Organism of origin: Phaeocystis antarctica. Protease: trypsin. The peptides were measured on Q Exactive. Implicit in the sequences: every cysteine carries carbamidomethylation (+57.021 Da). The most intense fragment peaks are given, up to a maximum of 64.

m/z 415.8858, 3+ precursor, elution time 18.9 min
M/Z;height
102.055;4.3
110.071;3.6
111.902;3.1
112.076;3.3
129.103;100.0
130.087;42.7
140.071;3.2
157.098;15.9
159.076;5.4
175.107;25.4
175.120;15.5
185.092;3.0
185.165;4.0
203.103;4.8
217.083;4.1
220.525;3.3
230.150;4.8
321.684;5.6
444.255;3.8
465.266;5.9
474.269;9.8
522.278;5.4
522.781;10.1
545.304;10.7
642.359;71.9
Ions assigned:
175.120 → y1
474.269 → y4
545.304 → y5
642.359 → y6
321.684 → y6(2+)
522.278 → y10(2+)
203.103 → b2
185.092 → b2-H2O
175.107 → a2
159.076 → int(GT)
217.083 → int(TD)
230.150 → int(TK)
102.055 → immonium E
Possible identities:
- TTDGTKPAGLER, probability 90%
Modifications: none
Error: -0.4 ppm
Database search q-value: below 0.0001
Observed mass: 1244.636 Da